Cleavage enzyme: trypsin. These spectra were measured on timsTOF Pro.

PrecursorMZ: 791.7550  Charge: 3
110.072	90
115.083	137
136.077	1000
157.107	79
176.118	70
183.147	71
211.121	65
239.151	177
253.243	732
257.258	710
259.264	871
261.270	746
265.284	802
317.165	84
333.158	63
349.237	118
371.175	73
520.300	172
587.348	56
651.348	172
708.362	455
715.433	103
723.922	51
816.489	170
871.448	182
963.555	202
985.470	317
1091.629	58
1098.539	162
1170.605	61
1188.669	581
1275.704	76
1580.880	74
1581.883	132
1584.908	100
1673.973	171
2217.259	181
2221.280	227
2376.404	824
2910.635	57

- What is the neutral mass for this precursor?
  Evaluating 3 × (m/z − 1.00728) gives 2372.243 Da.

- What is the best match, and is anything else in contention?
  (+304.21)-SQMGYNLSPQFTQLLVSR [0.99]

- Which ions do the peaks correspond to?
  m/z 715.433: y6
m/z 816.489: y7
m/z 963.555: y8
m/z 1091.629: y9
m/z 1188.669: y10
m/z 1275.704: y11
m/z 520.300: b2
m/z 651.348: b3
m/z 708.362: b4
m/z 985.470: b6
m/z 1098.539: b7
m/z 157.107: y1-H2O
m/z 136.077: imm(Y)

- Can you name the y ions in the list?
  y6, y7, y8, y9, y10 and y11.